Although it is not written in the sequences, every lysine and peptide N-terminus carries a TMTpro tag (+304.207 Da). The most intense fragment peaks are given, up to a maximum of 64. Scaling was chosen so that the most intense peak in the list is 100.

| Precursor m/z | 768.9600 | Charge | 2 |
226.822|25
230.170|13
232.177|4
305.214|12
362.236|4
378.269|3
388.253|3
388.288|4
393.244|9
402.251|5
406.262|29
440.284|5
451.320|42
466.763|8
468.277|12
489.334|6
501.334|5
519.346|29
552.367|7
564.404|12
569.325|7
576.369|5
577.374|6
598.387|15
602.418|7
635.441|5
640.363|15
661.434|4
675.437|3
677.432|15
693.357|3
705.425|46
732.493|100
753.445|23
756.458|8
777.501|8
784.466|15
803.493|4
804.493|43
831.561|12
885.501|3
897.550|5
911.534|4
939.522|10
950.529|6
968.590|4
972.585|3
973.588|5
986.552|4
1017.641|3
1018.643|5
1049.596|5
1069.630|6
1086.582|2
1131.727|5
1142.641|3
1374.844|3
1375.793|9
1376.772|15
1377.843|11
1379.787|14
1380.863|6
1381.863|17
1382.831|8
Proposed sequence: YTALWFK
Estimated probability: 99%
Other candidates: none found
Mods: only the fixed ones; Molecular formula: C64[13C]14H115N11[15N]4O16; Monoisotopic mass: 1535.8997 Da; Backbone bonds with an ion: 6 of 6; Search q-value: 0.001; From protein: Cytochrome c oxidase subunit 2 (ctaC, Q6MR15); Residues: 167-173; Species: Bdellovibrio bacteriovorus; Neutral mass: 1535.905 Da
What each peak is:
226.822|25 <?>
230.170|13 <?>
232.177|4 <?>
305.214|12 <cleaved tag>
362.236|4 <?>
378.269|3 <?>
388.253|3 <?>
388.288|4 <?>
393.244|9 <?>
402.251|5 <?>
406.262|29 <?>
440.284|5 <a1>
451.320|42 <y1>
466.763|8 <?>
468.277|12 <b1>
489.334|6 <?>
501.334|5 <?>
519.346|29 <?>
552.367|7 <?>
564.404|12 <?>
569.325|7 <b2>
576.369|5 <?>
577.374|6 <?>
598.387|15 <y2>
602.418|7 <?>
635.441|5 <?>
640.363|15 <b3>
661.434|4 <?>
675.437|3 <?>
677.432|15 <?>
693.357|3 <?>
705.425|46 <?>
732.493|100 <?>
753.445|23 <b4>
756.458|8 <?>
777.501|8 <?>
784.466|15 <y3>
803.493|4 <?>
804.493|43 <?>
831.561|12 <?>
885.501|3 <?>
897.550|5 <y4>
911.534|4 <a5>
939.522|10 <b5>
950.529|6 <?>
968.590|4 <y5>
972.585|3 <?>
973.588|5 <?>
986.552|4 <?>
1017.641|3 <?>
1018.643|5 <?>
1049.596|5 <?>
1069.630|6 <y6>
1086.582|2 <b6>
1131.727|5 <?>
1142.641|3 <?>
1374.844|3 <?>
1375.793|9 <?>
1376.772|15 <?>
1377.843|11 <?>
1379.787|14 <?>
1380.863|6 <?>
1381.863|17 <?>
1382.831|8 <?>
Probably co-isolated: TLWVPALK/2 at m/z 768.49, with 519.346 b2 | 564.404 y2 | 635.441 y3 | 705.425 b3 | 732.493 y4 | 804.493 b4 | 831.561 y5 | 972.585 b6 | 1017.641 y6

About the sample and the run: This sample is of Bdellovibrio bacteriovorus HD100 origin. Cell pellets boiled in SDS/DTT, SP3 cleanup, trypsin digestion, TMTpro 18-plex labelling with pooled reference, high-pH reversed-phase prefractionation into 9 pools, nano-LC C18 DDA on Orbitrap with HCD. Sample details: strain: HD100 and K-12 MG1655; material: cell pellet; genotype: wild type; medium: Ca/HEPES buffer. Enzyme: trypsin. These spectra were measured on Orbitrap Fusion Lumos.